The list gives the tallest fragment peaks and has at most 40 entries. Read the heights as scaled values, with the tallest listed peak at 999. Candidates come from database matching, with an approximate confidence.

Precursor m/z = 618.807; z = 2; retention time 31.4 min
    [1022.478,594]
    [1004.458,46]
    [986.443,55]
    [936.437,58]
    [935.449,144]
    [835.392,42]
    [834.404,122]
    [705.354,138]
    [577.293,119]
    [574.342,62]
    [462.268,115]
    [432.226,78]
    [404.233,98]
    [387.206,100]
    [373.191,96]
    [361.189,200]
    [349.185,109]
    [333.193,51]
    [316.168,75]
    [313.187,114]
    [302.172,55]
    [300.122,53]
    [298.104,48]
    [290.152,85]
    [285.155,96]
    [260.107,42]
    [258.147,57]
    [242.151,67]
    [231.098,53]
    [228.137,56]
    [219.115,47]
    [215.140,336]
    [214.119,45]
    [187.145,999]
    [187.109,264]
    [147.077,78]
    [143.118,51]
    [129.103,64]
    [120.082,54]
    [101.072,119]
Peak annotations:
m/z 187.145: a2
m/z 1022.478: y9
m/z 215.140: b2
m/z 935.449: y8
m/z 705.354: y6
m/z 834.404: y7
m/z 577.293: y5
m/z 101.072: Imm-Q
m/z 462.268: y4
m/z 349.185: y3
m/z 302.172: b3
m/z 231.098: TE internal
Ranking:
1. TLSTEQDLSSR 0.99
PTMs: none; Chemical formula: C49H85N15O22; Bond coverage: 7 of 10; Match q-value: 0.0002; From protein: Coatomer subunit beta (AXG93_369s1130, A0A176VSJ2); Protein's organism: Marchantia polymorpha; Residues the ladder does not order: T1-L2, S9-R11

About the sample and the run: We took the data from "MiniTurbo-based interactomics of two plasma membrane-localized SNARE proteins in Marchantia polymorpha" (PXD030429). organism=Marchantia polymorpha. The peptides come from proteins digested with trypsin. Precursors were fragmented using HCD; instrument: Q Exactive.